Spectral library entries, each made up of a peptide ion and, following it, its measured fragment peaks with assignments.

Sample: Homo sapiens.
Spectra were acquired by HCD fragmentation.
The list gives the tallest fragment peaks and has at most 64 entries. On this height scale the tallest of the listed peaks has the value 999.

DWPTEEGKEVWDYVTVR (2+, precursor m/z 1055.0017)
129.102 31
130.066 18
132.081 31
143.046 28
143.804 16
170.890 16
171.113 45 internal-PT-CO
175.119 51 y1
181.097 32 internal-PT-H2O
186.124 24 internal-GK
193.305 24
193.325 21
199.109 45 internal-PT
213.084 20
256.826 17
270.020 20
274.120 117 a2
274.186 20 y2
284.102 23 b2-H2O
290.207 24
302.113 156 b2
310.139 110 internal-PTE-H2O
328.149 45 internal-PTE
332.459 23
361.560 20
375.236 100 y3
429.196 26
439.183 28
457.193 185 internal-PTEE
475.134 25
496.205 27
516.160 24
637.365 412 y5
642.310 159 internal-PTEEGK
752.393 139 y6
753.198 26
753.378 43
771.363 35
895.444 52 y15-H2O(2+)
895.939 93 y15-NH3(2+)
904.447 999 y15(2+)
938.472 314 y7
989.478 83
997.497 212
997.984 251
1037.540 254 y8
1038.529 72
1046.011 44
1046.496 99 precursor-NH3(2+)
1166.577 326 y9
1171.532 81 b10
1294.679 34 y10
1351.702 303 y11
1480.745 157 y12
1710.841 37 y14
1711.808 41
1807.861 43
1808.891 79
2003.234 31
Confidence: 0.99

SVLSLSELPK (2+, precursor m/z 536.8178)
114.092 42
120.081 22
129.103 26 y1-H2O
147.113 32 y1
149.045 23
159.113 999 a2
167.056 58
173.129 67 internal-LS-CO
185.166 16
187.108 489 b2
201.124 102 internal-LS
217.083 16 internal-SE
223.065 21
226.156 59 y2-H2O
239.096 26
244.166 371 y2
255.171 23
270.146 15 internal-SLS-H2O
281.052 17
288.157 14 internal-SLS
296.198 19
299.063 296
300.193 52 b3
301.062 25
312.156 16 internal-LSE-H2O
330.167 44 internal-LSE
344.979 16
357.251 81 y3
359.029 32
369.214 38 b4-H2O
374.905 18
381.179 15
383.230 15
387.225 20 b4
399.189 55
415.039 81
417.199 39 internal-SLSE
434.763 20 y8-H2O(2+)
443.251 20 internal-LSEL
443.770 24 y8(2+)
452.882 30
486.293 27 y4
494.263 41
502.291 22
503.110 15
512.273 79
530.284 58
573.326 181 y5
598.352 18
615.376 26
625.360 39
643.367 36
686.411 211 y6
755.435 23 y7-H2O
773.443 509 y7
868.515 35 y8-H2O
886.528 534 y8
Confidence: 0.99

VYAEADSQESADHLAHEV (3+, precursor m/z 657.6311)
101.071 47 Imm-Q
102.055 100 Imm-E
110.072 178 Imm-H
120.081 139
129.103 124
136.076 999 Imm-Y
143.118 60
147.113 69
155.082 56
173.092 145 internal-AE-CO
175.119 81
201.087 244 internal-AE
201.124 55
207.113 88 internal-YA-CO
215.139 38
229.118 138 y2-H2O
235.110 74 internal-YA
235.144 836 a2
263.139 344 b2
272.124 53 internal-AEA
272.172 39
305.182 80
334.177 63 b3
335.173 43
359.203 72
384.189 123 y3
387.151 42 internal-AEAD
420.207 43
455.225 54 y4
506.191 93
522.268 143
551.267 43
564.296 42
594.231 45
594.734 60
609.771 50 y11-NH3(2+)
610.273 52 y11-NH3(2+) iso1
631.764 39
640.262 67
640.769 82
649.271 140 b6
649.773 188
659.260 63
661.801 77 y12(2+)
669.336 175
705.371 53 y6
719.313 54 y13(2+)
732.317 44
754.835 128 y14(2+)
796.335 41
810.351 39 y15-H2O(2+)
813.350 45
819.352 65 y15(2+)
820.396 51 y7
854.872 117 y16(2+)
855.375 155 y16(2+) iso1
855.894 50
890.411 50
936.905 38
942.404 112
978.469 97 y9
1041.468 43
1107.505 81 y10
1108.494 46
Confidence: 0.99

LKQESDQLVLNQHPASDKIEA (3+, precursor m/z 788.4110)
101.071 59 Imm-Q
110.071 220 Imm-H
129.102 999
201.087 332 y2-H2O
219.097 60 y2
225.160 49 b2-NH3
242.186 369 b2
243.133 106 internal-IE
258.108 82 internal-QE
332.181 54 y3
370.244 174 b3
414.197 62
445.679 136
460.166 42 internal-QESD
460.274 53 y4
499.251 121 internal-PASDK
499.284 50 b4
571.201 54
594.324 45
602.289 46
605.798 65
612.334 114 internal-PASDKI
661.836 74 y12(2+)
684.287 42
701.347 73 b6
702.014 61
711.370 81 y13(2+)
715.716 57
741.378 68
750.715 78 y20(3+)
751.049 160 y20(3+) iso1
757.875 46
758.372 58
758.727 56
767.406 81 b13(2+)
767.907 111 y14(2+)
782.735 86 precursor-NH3(3+)
783.404 106
829.405 90 b7
830.425 452 y8
888.452 53
889.454 63 y16(2+)
932.972 78 y17(2+)
935.463 43
942.488 109 b8
943.476 43 b17-H2O(2+)
943.969 63 b17-NH3(2+)
952.477 143 b17(2+)
960.988 65
967.481 95 y9
991.494 69
997.493 106 y18(2+)
1016.523 131 b18(2+)
1017.512 53
1041.557 112 b9
1052.514 108 y19-H2O(2+)
1061.523 156 y19(2+)
1064.072 49 b19-H2O(2+)
1073.066 42 b19(2+)
1073.567 72 b19(2+) iso1
1090.565 44
1209.589 58 y11
1292.621 42
1322.665 111 y12
Confidence: 0.99